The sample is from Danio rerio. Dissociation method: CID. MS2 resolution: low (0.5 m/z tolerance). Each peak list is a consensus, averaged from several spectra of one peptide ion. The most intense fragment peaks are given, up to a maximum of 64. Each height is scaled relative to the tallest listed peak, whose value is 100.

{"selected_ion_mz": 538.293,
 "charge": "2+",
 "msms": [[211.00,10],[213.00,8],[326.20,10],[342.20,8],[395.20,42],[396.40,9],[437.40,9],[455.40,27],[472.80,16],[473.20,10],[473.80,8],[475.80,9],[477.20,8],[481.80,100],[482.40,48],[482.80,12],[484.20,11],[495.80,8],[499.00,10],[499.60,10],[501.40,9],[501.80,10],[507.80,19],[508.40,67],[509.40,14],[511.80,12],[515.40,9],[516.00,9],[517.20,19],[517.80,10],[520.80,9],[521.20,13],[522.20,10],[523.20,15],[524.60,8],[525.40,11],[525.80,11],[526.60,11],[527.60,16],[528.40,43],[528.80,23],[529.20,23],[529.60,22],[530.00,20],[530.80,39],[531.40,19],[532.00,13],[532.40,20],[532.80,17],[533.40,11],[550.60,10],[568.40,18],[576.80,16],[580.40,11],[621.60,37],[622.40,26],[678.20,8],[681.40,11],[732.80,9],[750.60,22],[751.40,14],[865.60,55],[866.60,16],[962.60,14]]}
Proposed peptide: LPDELLYGR
Estimated probability: 99%
Modified residues: none
Elemental formula: C49H78N12O15
Monoisotopic mass: 1074.5710 Da
Protein match: Glutathione S-transferase LANCL1 (lancl1, Q90ZL2)
Position in protein: 153-161
Residues the ladder does not order: Y7-R9
Peak assignments: y3 (395.20), y4 (508.40), y5 (621.60), y6 (750.60), y7 (865.60), y8 (962.60), y8^2 (481.80), b3 (326.20), b4 (455.40), b5 (568.40), b6 (681.40), b4-18 (437.40), y3 13C (396.40), y4 13C (509.40), y7 13C (866.60)